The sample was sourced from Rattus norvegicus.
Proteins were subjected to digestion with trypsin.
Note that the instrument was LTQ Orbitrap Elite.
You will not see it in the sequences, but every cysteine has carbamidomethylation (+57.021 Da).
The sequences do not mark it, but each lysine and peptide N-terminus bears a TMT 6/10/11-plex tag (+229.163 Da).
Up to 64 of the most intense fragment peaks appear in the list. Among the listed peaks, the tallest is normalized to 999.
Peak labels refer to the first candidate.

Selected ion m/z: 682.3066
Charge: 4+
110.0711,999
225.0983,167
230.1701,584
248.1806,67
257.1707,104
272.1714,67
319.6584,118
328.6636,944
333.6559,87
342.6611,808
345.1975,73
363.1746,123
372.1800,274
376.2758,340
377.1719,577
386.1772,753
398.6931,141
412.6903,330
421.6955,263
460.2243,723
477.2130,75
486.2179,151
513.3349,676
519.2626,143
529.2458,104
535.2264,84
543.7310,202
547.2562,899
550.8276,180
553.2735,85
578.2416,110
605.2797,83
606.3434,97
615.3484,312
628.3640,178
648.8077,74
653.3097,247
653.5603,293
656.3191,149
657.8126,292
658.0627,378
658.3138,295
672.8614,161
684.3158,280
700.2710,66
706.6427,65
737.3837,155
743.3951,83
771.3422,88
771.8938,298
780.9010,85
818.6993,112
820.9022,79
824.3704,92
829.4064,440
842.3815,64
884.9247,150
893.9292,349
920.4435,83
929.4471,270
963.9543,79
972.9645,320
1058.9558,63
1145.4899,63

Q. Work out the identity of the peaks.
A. [(110.0711, "immonium H"), (547.2562, "b3"), (342.6611, "b4++"), (386.1772, "b5++"), (460.2243, "b2"), (513.3349, "y2"), (230.1701, "cleaved tag"), (377.1719, "b5-H2O++"), (829.4064, "y10-H3PO4++"), (658.0627, "precursor-H3PO4++++ isotope"), (893.9292, "y11-H3PO4++"), (376.2758, "y1"), (412.6903, "b6-H2O++"), (972.9645, "y13-H3PO4++"), (615.3484, "y6++"), (771.8938, "y9-H3PO4++"), (658.3138, "precursor-H3PO4++++ 2nd isotope"), (657.8126, "precursor-H3PO4++++"), (684.3158, "b4"), (929.4471, "y12-H3PO4++"), (421.6955, "b6++"), (543.7310, "b8++"), (550.8276, "y5++"), (628.3640, "y3"), (225.0983, "internal SH"), (672.8614, "y7++"), (737.3837, "y8++"), (486.2179, "b7++"), (656.3191, "a4"), (519.2626, "a3"), (578.2416, "b9-H3PO4++"), (257.1707, "y2++"), (529.2458, "b3-H2O"), (606.3434, "y6-H2O++"), (824.3704, "b6-H2O"), (771.3422, "b5"), (333.6559, "b4-H2O++"), (743.3951, "y4"), (477.2130, "b7-H2O++"), (345.1975, "b1"), (700.2710, "b11-H3PO4++"), (842.3815, "b6")]

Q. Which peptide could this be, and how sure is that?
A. DDSHSAEDS[+79.9663]EDEKDDHK (prob. 0.99)

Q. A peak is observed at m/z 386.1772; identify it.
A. The ion b5++ gives the peak at m/z 386.1772; it corresponds to the first 5 residues (DDSHS), charge 2+.

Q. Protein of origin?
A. Nuclear ubiquitous casein and cyclin-dependent kinase substrate 1 (Nucks1, Q9EPJ0), residues 71 to 87; it is shared, with other genes numbering 2.

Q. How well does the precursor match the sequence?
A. We calculate m/z 682.3063, so the error is +0.4 ppm.

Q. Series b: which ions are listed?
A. b1, b2, b3, b4, b5, b6, b7 and b8.